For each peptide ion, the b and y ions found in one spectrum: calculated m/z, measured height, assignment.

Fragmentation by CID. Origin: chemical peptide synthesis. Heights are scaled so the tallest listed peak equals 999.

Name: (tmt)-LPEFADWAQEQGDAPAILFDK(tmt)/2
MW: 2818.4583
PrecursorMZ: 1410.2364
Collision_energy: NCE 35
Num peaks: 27
491.30 40 y2
569.35 110 b3
638.37 170 y3
716.42 90 b4
751.46 240 y4
787.46 80 b5
864.54 70 y5
902.48 749 b6
935.58 50 y6
1032.63 500 y7
1088.56 160 b7
1103.67 999 y8
1159.60 170 b8
1218.69 80 y9
1239.11 100 y20 2+
1275.71 310 y10
1287.66 190 b9
1416.70 60 b10
1532.82 130 y12
1544.76 160 b11
1601.78 60 b12
1660.87 70 y13
1716.81 539 b13
1731.91 140 y14
1787.84 220 b14
1917.99 330 y15
1955.93 40 b16

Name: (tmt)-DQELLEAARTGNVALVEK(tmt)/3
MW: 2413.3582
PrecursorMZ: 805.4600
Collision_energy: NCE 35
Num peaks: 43
345.20 260 b1
359.24 20 y4 2+
376.28 340 y1
473.26 130 b2
501.31 10 y7 2+
505.32 330 y2
602.30 370 b3
604.39 320 y3
628.35 170 b9 2+
658.40 60 y10 2+
678.87 40 b10 2+
693.92 100 y11 2+
707.38 30 b11 2+
715.38 360 b4
717.47 320 y4
729.44 999 y12 2+
764.40 320 b12 2+
788.51 400 y5
793.96 120 y13 2+
813.94 190 b13 2+
828.47 270 b5
849.45 440 b14 2+
850.50 310 y14 2+
887.58 90 y6
906.00 490 b15 2+
907.04 649 y15 2+
955.53 390 b16 2+
957.51 539 b6
971.56 190 y16 2+
1001.62 40 y7
1020.05 519 b17 2+
1028.55 300 b7
1035.59 559 y17 2+
1058.64 110 y8
1099.58 160 b8
1159.69 130 y9
1255.68 20 b9
1457.86 20 y12
1527.80 10 b12
1697.90 10 b14
1810.99 20 b15
1813.07 10 y15
1910.05 20 b16

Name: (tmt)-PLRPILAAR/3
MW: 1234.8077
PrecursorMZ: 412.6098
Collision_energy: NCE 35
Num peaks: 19
175.12 217 y1
246.16 36 y2
298.71 999 b3 2+
317.19 229 y3
320.71 132 y6 2+
327.22 12 b1
347.23 24 b4 2+
398.76 108 y7 2+
403.78 60 b5 2+
430.28 518 y4
440.31 373 b2
455.30 24 y8 2+
460.32 120 b6 2+
495.84 698 b7 2+
531.36 999 b8 2+
543.36 96 y5
596.41 48 b3
640.41 939 y6
990.67 12 b7

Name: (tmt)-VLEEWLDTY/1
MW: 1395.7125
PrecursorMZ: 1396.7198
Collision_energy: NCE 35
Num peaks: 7
442.32 40 b2
571.37 160 b3
700.41 250 b4
886.49 360 b5
999.57 340 b6
1114.60 999 b7
1215.65 290 b8

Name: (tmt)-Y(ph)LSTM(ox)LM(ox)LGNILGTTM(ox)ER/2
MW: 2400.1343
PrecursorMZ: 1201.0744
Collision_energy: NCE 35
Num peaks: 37
451.20 90 y3
473.20 370 b1
525.77 10 y9 2+
552.24 180 y4
554.28 10 y10 2+
586.28 280 b2
653.29 160 y5
673.32 110 b3
684.34 20 y12 2+
710.31 939 y6
774.36 100 b4
814.40 30 y14 2+
823.40 669 y7
864.92 20 y15 2+
908.44 30 y16 2+
921.40 250 b5
936.48 310 y8
964.98 20 y17 2+
1034.48 490 b6
1050.52 330 y9
1107.55 999 y10
1181.52 350 b7
1220.63 529 y11
1294.60 400 b8
1351.62 190 b9
1367.67 300 y12
1465.67 210 b10
1480.75 380 y13
1578.75 519 b11
1627.79 619 y14
1691.84 679 b12
1728.83 120 y15
1748.86 110 b13
1815.86 140 y16
1849.90 30 b14
1928.95 140 y17
1950.95 10 b15

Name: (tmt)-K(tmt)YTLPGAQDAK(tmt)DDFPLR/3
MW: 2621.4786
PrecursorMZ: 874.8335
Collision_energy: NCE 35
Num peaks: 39
288.20 20 y2
385.26 30 y3
426.27 10 b3 2+
482.82 20 b4 2+
532.32 450 y4
559.85 20 b6 2+
587.43 90 b1
595.37 170 b7 2+
647.35 140 y5
653.35 30 y9 2+
659.40 110 b8 2+
716.91 40 b9 2+
717.38 50 y10 2+
750.49 60 b2
752.90 40 y11 2+
762.38 30 y6
781.41 40 y12 2+
829.94 160 y13 2+
851.54 60 b3
886.48 20 y14 2+
931.06 50 b11 2+
937.00 40 y15 2+
964.62 110 b4
988.57 320 b12 2+
1018.54 70 y16 2+
1046.09 999 b13 2+
1061.68 50 b5
1118.70 90 b6
1119.64 90 y7
1168.15 20 b15 2+
1189.73 40 b7
1190.67 40 y8
1224.69 90 b16 2+
1305.70 10 y9
1317.79 20 b8
1432.82 110 b9
1433.76 80 y10
1504.80 20 y11
1658.87 20 y13